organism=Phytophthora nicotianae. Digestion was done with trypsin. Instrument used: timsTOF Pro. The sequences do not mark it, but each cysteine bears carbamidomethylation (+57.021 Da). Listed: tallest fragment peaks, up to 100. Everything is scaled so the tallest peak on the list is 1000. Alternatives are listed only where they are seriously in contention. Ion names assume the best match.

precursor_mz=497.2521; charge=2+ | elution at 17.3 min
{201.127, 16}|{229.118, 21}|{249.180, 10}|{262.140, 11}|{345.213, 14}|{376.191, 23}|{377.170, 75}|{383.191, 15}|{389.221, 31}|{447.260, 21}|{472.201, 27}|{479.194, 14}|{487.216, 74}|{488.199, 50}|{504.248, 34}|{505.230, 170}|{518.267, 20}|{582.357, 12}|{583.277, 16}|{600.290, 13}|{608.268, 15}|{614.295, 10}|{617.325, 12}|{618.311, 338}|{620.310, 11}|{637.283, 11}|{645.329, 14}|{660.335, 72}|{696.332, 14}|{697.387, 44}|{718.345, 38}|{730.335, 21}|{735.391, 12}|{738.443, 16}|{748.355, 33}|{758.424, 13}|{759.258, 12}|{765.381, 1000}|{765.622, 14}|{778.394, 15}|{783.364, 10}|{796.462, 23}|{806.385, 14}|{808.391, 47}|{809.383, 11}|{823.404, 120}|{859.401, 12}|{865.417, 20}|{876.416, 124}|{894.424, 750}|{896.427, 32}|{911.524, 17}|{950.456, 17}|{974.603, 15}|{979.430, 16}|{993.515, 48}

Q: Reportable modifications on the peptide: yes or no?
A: No reportable modification.

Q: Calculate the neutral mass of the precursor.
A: By the relation M = (m/z − 1.00728) × 2, M is 992.490 Da.

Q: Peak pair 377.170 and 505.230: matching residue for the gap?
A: The residue matching the gap of 128.060 is glutamine (Q), residue mass 128.059.

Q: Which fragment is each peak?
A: 201.127 a2, 229.118 b2, 262.140 y2, 376.191 b3, 377.170 y3, 383.191 y6²⁺, 389.221 int(FLQ), 487.216 y4-H2O, 488.199 y4-NH3, 504.248 int(FLQD), 505.230 y4, 600.290 y5-H2O, 617.325 b5, 618.311 y5, 748.355 y6-NH3, 765.381 y6, 876.416 y7-H2O, 894.424 y7

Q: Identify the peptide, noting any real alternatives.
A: VEFLQDDK
Estimated confidence: 0.99
Next best: none

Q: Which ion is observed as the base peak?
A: Ion y6 is the peak at m/z 765.381: the last 6 residues (FLQDDK), charge 1+.

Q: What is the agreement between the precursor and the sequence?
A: The error is +8.2 ppm, given a calculated m/z of 497.2480.